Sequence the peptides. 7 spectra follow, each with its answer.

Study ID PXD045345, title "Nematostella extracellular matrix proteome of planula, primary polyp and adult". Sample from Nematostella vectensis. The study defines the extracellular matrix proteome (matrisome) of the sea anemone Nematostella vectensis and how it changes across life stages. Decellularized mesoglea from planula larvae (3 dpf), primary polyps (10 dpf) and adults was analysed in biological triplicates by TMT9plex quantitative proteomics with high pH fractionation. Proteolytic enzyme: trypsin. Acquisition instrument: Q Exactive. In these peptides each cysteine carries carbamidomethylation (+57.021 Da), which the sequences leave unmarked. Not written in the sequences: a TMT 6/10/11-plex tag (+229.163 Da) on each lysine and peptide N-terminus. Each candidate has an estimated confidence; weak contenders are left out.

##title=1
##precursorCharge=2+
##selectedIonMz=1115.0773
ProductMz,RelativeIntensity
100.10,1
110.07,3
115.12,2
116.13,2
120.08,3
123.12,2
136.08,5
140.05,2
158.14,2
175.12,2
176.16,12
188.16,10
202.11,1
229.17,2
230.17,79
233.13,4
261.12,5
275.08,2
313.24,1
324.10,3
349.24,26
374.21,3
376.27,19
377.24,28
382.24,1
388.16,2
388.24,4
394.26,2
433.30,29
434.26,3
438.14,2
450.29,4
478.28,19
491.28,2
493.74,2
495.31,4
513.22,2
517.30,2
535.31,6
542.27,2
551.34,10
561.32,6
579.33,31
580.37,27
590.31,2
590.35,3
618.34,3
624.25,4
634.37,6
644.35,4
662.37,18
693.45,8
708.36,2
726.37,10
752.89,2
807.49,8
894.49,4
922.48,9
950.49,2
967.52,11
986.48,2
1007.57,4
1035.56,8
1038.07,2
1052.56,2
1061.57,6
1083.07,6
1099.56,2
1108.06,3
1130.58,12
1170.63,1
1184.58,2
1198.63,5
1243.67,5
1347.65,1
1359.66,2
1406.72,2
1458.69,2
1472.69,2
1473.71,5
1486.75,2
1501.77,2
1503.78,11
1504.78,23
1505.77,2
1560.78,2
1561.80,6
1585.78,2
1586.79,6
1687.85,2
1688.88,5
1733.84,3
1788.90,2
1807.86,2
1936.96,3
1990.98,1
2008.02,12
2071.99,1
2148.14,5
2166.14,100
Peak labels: F immonium 120.08, Y immonium 136.08, cleaved tag 230.17, a1 349.24, internal PYL 374.21, y1 376.27, b1 377.24, internal CNI 388.16, y2 433.30, internal YCN 438.14, a2 450.29, b2 478.28, a3 551.34, b3-H2O 561.32, b3 579.33, y3 580.37, b4-CH4SO 662.37, y4 693.45, b4-H2O 708.36, b4 726.37, y5 807.49, b6-CH4SO 922.48, y6-NH3 950.49, y6 967.52, b6 986.48, b7-CH4SO 1035.56, precursor-CH4SO++ 1083.07, b7 1099.56, y7 1130.58, b8-CH4SO 1198.63, y8 1243.67, y9 1406.72, b10-CH4SO 1472.69, y10-NH3 1486.75, y10 1503.78, b11-CH4SO 1585.78, y12-H2O 1733.84
Suggested sequence: FTTM[Oxidation]PYLYCNIFGK (99%)

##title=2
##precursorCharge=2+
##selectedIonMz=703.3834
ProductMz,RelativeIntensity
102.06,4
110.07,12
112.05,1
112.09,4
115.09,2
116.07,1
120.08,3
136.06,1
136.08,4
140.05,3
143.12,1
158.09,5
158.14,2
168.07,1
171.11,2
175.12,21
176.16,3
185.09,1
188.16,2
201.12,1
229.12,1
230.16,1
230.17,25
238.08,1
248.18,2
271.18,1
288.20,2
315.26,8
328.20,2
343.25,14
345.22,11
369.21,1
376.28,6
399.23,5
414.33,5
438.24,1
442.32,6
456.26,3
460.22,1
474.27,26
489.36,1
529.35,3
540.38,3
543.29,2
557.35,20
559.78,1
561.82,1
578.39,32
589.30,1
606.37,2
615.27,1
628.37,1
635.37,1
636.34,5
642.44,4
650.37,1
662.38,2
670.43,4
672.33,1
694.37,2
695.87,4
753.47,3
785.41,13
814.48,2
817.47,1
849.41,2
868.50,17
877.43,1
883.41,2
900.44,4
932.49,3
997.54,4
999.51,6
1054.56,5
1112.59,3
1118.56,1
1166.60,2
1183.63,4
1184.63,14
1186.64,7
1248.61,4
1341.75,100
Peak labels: E immonium 102.06, R-NH3 immonium 112.09, y1-NH3 158.09, y1 175.12, cleaved tag 230.17, y2-NH3 271.18, y2 288.20, a1 315.26, y3-NH3 328.20, b1 343.25, y3 345.22, a2 414.33, b2 442.32, y4-H2O 456.26, y4 474.27, a3 529.35, b3 557.35, y5 589.30, a4 642.44, b4 670.43, y6-CH4SO 672.33, precursor-H2O++ 694.37, b5-CH4SO 753.47, y7-CH4SO 785.41, b5 817.47, y7 849.41, b6-CH4SO 868.50, y8-CH4SO 900.44, b6 932.49, b7-CH4SO 997.54, y9-CH4SO 999.51, b8-CH4SO 1054.56, b8 1118.56
Suggested sequence: LVDLM[Oxidation]DEGIR (99%)

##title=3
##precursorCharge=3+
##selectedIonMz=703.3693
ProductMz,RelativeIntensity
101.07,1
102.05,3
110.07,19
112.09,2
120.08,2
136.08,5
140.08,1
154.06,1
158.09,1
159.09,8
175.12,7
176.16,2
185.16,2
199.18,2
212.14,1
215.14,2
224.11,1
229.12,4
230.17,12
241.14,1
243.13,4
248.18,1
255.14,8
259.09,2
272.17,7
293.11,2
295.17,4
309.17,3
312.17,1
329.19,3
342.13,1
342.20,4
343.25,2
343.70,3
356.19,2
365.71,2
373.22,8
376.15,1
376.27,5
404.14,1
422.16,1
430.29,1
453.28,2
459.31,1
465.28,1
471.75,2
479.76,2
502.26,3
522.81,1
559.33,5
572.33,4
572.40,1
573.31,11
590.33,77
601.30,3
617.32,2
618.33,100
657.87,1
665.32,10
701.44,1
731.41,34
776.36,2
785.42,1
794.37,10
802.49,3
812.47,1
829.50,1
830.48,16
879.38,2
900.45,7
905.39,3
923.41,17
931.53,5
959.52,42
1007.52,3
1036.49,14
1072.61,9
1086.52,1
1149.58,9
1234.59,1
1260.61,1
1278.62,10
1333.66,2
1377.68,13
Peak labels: E immonium 102.05, H immonium 110.07, R-NH3 immonium 112.09, Y immonium 136.08, y1-NH3 158.09, y1 175.12, internal EL-CO 215.14, internal VE 229.12, cleaved tag 230.17, b2++ 241.14, internal EL 243.13, y2-NH3 255.14, internal EE 259.09, y2 272.17, internal EY 293.11, internal IVE 342.20, y3-NH3 356.19, y3 373.22, internal EEY-H2O 404.14, internal EEY 422.16, a2 453.28, b6-NH3++ 471.75, y4 502.26, a3 590.33, b3-NH3 601.30, b3 618.33, b9++ 657.87, y5 665.32, b4 731.41, y6-H2O 776.36, y6 794.37, a5 802.49, b5-H2O 812.47, b5 830.48, y7-H2O 905.39, y7 923.41, a6 931.53, b6 959.52, y8 1036.49, b7 1072.61, y9 1149.58, y10-H2O 1260.61, y10 1278.62, y11 1377.68
Suggested sequence: HNHIVELIEEYETPR (99%)

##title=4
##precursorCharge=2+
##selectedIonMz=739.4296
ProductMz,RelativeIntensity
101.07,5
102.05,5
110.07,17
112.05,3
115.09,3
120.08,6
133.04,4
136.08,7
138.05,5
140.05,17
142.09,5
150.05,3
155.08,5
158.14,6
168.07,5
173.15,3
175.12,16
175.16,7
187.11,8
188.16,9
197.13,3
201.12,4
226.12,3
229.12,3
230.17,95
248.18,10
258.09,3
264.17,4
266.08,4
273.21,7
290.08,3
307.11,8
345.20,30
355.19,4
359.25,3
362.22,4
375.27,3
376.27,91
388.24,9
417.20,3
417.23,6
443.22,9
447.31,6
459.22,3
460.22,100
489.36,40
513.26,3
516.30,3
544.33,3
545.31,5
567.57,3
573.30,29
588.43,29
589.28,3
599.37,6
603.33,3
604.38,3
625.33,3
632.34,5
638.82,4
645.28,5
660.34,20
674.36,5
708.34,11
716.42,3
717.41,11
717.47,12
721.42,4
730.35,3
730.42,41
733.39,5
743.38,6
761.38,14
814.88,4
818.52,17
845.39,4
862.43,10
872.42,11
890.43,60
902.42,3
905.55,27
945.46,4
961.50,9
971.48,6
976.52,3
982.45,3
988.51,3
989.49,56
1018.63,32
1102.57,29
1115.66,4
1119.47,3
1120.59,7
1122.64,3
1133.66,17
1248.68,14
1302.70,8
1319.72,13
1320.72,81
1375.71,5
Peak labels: E immonium 102.05, internal LS 201.12, internal DL 229.12, cleaved tag 230.17, b1 345.20, y1-NH3 359.25, y1 376.27, b2 460.22, y2 489.36, a3 545.31, b3 573.30, y3 588.43, a4 632.34, b4 660.34, y4 717.47, precursor-H2O++ 730.42, a5 733.39, b5-H2O 743.38, b5 761.38, y5 818.52, a6 862.43, b6-H2O 872.42, b6 890.43, y6 905.55, a7 961.50, b7-H2O 971.48, b7 989.49, y7 1018.63, b8 1102.57, y8-H2O 1115.66, y8 1133.66
Suggested sequence: DDLSTEVIK (99%)

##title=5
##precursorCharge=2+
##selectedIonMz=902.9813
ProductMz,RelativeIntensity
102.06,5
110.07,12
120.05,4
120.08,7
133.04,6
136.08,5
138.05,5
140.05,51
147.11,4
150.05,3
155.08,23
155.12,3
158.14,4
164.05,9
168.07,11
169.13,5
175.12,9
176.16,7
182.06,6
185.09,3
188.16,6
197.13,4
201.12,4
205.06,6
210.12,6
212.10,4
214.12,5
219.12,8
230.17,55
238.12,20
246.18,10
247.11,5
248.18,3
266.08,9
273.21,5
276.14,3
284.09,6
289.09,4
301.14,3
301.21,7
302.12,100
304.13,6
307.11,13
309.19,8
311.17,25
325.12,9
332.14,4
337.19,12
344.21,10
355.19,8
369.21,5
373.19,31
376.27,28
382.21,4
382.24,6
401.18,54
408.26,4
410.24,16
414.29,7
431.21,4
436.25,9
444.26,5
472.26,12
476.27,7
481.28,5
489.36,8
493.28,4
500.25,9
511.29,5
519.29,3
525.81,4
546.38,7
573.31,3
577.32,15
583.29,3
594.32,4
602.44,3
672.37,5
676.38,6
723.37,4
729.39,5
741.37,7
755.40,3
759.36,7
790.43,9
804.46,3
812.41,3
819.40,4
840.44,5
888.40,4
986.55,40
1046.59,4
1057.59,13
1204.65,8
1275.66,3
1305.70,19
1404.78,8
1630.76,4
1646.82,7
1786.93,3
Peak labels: E immonium 102.06, cleaved tag 230.17, b1 344.21, y1 376.27, y2 489.36, y3 546.38, b4 759.36, y5 804.46, b5 888.40, y7 1046.59, y9 1275.66
Suggested sequence: NWNDELEEGIK (90%)

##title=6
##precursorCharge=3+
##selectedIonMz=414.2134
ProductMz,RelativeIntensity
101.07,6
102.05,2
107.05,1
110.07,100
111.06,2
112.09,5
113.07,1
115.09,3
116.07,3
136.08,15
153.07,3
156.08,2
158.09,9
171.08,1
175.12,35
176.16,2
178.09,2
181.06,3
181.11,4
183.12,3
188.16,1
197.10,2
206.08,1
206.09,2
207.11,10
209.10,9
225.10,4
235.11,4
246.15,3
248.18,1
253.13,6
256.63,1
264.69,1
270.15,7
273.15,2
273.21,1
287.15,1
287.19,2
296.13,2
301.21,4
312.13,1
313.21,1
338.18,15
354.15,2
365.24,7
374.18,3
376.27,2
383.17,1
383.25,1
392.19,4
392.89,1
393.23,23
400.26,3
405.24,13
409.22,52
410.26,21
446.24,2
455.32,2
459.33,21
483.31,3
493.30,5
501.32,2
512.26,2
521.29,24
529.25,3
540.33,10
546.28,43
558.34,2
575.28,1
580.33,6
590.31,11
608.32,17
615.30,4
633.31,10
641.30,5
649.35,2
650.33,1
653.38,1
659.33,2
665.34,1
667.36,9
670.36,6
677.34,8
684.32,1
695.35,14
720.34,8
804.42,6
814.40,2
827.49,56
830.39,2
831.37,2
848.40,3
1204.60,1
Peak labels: Q immonium 101.07, H immonium 110.07, R-NH3 immonium 112.09, Y immonium 136.08, y1-NH3 158.09, y1 175.12, internal HA-CO 181.11, internal SH-CO 197.10, internal AY-CO 207.11, internal HA 209.10, internal SH 225.10, internal AY 235.11, internal SHA 296.13, internal SSH 312.13, y2 338.18, a1 365.24, internal SSHA 383.17, y3-NH3 392.19, b1 393.23, y3 409.22, a2 493.30, b2 521.29, y4-NH3 529.25, y4 546.28, a3 580.33, b3-H2O 590.31, b3 608.32, y5-H2O 615.30, y5 633.31, a4 667.36, b4-H2O 677.34, b4 695.35, y6 720.34, b5-H2O 814.40, y7-H2O 830.39, y7-NH3 831.37, y7 848.40
Suggested sequence: YQSSHAYR (99%)

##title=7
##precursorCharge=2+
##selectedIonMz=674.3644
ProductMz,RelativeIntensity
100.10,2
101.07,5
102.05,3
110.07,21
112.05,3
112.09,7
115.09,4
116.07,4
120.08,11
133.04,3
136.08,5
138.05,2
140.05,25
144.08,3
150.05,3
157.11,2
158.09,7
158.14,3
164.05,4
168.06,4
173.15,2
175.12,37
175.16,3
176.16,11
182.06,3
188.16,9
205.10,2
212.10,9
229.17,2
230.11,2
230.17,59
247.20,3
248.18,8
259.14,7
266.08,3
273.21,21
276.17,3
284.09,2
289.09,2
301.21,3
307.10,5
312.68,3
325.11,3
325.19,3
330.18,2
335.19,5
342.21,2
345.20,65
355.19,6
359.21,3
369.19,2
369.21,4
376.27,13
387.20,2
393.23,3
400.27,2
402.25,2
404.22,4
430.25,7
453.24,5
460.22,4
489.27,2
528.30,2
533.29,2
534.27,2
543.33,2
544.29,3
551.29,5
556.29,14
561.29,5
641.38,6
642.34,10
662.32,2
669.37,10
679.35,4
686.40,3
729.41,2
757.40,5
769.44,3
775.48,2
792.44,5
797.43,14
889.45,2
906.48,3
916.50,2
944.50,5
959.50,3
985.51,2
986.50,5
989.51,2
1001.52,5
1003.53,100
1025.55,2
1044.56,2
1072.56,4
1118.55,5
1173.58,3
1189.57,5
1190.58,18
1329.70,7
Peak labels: Q immonium 101.07, R-NH3 immonium 112.09, F immonium 120.08, y1-H2O 157.11, y1-NH3 158.09, y1 175.12, internal FG 205.10, internal PN 212.10, internal GAT 230.11, cleaved tag 230.17, y2-NH3 259.14, y2 276.17, internal PNL 325.19, y3-NH3 330.18, b1 345.20, y4-NH3 387.20, y4 404.22, internal PNLQ 453.24, a3 528.30, y5-NH3 534.27, y5 551.29, b3 556.29, a4 641.38, y6-NH3 662.32, b4 669.37, y6 679.35, a5 769.44, y7 792.44, b5 797.43, y8-NH3 889.45, y8 906.48, a6 916.50, b6 944.50, y9-H2O 985.51, y9-NH3 986.50, b7 1001.52, y9 1003.53, a8 1044.56, b8 1072.56
Suggested sequence: DPNLQFGATR (99%)